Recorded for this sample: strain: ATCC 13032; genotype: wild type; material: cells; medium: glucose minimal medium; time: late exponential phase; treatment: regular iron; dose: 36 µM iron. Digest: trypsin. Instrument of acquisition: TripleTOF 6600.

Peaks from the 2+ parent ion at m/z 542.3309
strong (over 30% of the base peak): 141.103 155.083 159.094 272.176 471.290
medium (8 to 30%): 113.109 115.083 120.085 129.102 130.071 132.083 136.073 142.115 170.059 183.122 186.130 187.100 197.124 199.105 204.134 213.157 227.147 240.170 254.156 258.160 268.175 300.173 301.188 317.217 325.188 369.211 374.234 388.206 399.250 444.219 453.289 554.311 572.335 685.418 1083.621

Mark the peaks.
129.102 (y1-H2O), 159.094 (imm(W)), 204.134 (y2), 272.176 (a2), 300.173 (b2), 317.217 (y3), 325.188 (int PGIG), 369.211 (int LTPG), 374.234 (y4), 471.290 (y5), 572.335 (y6), 685.418 (y7)

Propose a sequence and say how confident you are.
IWVLTPGIGK, 99%

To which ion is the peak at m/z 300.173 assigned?
At m/z 300.173: b2, corresponding to the first 2 residues (IW), charge 1+.

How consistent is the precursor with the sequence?
Computed m/z 542.3317, giving -1.4 ppm error.

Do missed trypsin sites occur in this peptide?
Zero.

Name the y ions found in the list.
y2, y3, y4, y5, y6 and y7.